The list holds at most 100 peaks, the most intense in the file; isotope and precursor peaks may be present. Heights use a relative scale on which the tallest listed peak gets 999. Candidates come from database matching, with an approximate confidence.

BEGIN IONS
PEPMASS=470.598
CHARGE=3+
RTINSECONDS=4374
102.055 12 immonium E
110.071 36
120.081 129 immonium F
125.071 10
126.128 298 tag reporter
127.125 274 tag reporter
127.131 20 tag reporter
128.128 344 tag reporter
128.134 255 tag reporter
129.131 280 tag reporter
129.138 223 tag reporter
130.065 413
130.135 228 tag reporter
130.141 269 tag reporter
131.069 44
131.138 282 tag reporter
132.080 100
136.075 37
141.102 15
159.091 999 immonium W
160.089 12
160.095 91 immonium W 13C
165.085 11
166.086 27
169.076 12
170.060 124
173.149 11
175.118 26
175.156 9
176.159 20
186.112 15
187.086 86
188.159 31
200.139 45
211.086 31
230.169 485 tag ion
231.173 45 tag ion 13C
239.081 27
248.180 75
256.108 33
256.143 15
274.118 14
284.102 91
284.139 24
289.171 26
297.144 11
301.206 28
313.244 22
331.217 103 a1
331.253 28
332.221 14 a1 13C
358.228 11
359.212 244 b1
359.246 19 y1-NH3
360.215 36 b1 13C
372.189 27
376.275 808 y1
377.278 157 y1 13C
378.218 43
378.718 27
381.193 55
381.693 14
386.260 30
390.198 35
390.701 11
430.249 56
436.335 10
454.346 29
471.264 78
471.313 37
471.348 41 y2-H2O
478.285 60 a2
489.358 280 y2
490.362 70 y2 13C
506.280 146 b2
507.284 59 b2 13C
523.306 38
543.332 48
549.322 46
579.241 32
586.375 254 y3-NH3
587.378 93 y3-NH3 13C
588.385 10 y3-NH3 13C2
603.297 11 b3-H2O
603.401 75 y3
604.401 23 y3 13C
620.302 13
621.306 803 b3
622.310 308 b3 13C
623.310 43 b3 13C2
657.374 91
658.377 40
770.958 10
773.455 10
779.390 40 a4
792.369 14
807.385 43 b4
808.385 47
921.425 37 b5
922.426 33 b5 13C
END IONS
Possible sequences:
1. [TMT6plex]-EFDWNLK[TMT6plex] (0.99)
PTMs: a TMT 6/10/11-plex tag on the N-terminus and a TMT 6/10/11-plex tag on K7; Molecular formula: C61[13C]8H102N12[15N]2O17; Calculated mass: 1408.7756 Da; Matched intensity: 77%

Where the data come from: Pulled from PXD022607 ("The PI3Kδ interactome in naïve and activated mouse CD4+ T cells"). The biological source of the sample is Mus musculus. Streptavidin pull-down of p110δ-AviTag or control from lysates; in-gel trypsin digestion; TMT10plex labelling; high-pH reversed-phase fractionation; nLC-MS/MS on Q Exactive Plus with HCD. Recorded for this sample: material: CD4+ T cell blasts; extract: streptavidin affinity purification; mixed: p110δ-AviTag vs control pull-down, unstimulated vs TCR-stimulated. Proteolytic enzyme: trypsin. Acquisition details: instrument Q Exactive Plus, fragmentation HCD.